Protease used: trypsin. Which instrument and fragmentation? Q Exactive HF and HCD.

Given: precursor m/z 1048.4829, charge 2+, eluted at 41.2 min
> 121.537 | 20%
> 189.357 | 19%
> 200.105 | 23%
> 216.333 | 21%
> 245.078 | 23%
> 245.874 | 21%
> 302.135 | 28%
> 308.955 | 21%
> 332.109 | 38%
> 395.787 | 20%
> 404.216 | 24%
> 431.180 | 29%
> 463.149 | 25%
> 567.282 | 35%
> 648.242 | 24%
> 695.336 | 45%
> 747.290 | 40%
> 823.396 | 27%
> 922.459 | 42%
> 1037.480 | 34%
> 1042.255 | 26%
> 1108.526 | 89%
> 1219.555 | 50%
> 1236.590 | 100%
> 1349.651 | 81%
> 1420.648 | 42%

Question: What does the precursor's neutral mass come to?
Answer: The m/z less the proton mass (1.00728), all multiplied by 2, is 2094.951 Da.

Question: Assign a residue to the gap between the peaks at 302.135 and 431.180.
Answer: Gap: 129.045 | Match: glutamate (E) | Residue mass: 129.043

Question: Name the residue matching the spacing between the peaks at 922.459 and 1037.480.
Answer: For a gap of 115.021, the match is aspartate (D), with residue mass 115.027.

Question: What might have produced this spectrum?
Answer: VSDEMNALQADVQQYQEK
Confidence: 0.99
Other contenders: nothing close

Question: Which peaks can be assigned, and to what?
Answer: 404.216 is y3, 567.282 is y4, 695.336 is y5, 823.396 is y6, 922.459 is y7, 1037.480 is y8, 1108.526 is y9, 1236.590 is y10, 1349.651 is y11, 302.135 is b3, 431.180 is b4, 747.290 is b7, 1219.555 is y10-17, 200.105 is int QA, 245.078 is int DE, 332.109 is int SDE, 463.149 is int SDEM